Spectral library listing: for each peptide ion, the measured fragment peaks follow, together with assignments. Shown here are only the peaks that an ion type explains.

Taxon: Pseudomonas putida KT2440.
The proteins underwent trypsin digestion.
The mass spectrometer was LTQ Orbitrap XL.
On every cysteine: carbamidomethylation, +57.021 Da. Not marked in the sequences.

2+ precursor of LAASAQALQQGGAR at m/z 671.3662
```
143.0813,58 <int(AA)>
157.1336,30 <a2>
185.1285,100 <b2>
256.1652,15 <b3>
325.1856,27 <b4-H2O>
343.1977,33 <b4>
360.1994,28 <y4>
488.2596,26 <y5>
616.3151,65 <y6>
729.4008,61 <y7>
800.4362,95 <y8>
928.4946,81 <y9>
999.5327,39 <y10>
1086.5720,40 <y11>
1157.5981,15 <y12>
```
How sure: secure, 99%

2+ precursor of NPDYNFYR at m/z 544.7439
```
136.0756,100 <imm(Y)>
175.1189,73 <y1>
185.0916,38 <int(PD-CO)>
213.0861,14 <int(PD)>
338.1827,25 <y2>
485.2496,17 <y3>
487.7229,42 <y7(2+)>
599.2893,23 <y4>
762.3560,83 <y5>
877.3773,38 <y6>
```
How sure: secure, 99%